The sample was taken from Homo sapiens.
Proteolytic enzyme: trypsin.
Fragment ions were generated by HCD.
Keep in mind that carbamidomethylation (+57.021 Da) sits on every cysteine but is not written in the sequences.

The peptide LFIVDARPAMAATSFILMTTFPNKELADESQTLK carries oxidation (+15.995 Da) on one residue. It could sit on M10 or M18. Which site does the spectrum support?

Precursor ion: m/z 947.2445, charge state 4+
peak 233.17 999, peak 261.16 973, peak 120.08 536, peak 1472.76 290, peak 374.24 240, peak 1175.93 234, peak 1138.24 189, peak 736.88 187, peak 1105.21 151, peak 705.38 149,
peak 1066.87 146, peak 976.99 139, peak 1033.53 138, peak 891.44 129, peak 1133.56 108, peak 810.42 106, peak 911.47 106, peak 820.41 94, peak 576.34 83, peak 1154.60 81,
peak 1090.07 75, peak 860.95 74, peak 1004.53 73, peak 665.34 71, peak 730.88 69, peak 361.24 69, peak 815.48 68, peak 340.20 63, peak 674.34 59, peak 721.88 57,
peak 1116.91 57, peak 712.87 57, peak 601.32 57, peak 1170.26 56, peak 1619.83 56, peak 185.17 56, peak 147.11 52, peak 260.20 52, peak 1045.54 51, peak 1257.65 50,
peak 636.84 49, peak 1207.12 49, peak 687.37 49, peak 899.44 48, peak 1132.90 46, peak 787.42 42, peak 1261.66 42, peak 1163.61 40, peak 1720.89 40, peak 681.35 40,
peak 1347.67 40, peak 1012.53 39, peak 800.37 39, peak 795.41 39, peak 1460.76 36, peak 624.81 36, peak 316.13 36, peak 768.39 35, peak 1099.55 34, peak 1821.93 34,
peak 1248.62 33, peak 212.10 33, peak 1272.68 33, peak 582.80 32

Placement on M10 fits b14^2 at 730.88, y17^2 at 976.99 and y19^2 at 1090.07; placement on M18 does not. Site: M10. Peptide: LFIVDARPAM[+15.9949]AATSFILMTTFPNKELADESQTLK.

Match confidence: 99%
Identified fragments: imm(F) (120.08), y1 (147.11), int PN (212.10), a2 (233.17), y2 (260.20), b2 (261.16), int PAM[+15.9949] (316.13), int PNK (340.20), y3 (361.24), b3 (374.24), y5 (576.34), b11^2 (601.32), b12^2 (636.84), b13^2 (687.37), y6 (705.38), b14-H2O^2 (721.88), b14^2 (730.88), y13^2 (736.88), b15-H2O^2 (795.41), y14^2 (810.42), b7 (815.48), y7 (820.41), y8 (891.44), y16^2 (911.47), y17^2 (976.99), y9 (1004.53), y29^3 (1066.87), y19^2 (1090.07), y30^3 (1105.21), y10 (1133.56), y31^3 (1138.24), y20-H2O^2 (1154.60), y20^2 (1163.61), y32^3 (1175.93), y21^2 (1207.12), y22^2 (1257.65), y11 (1261.66), b12 (1272.68), b14 (1460.76), y13 (1472.76), y14 (1619.83), y16 (1821.93)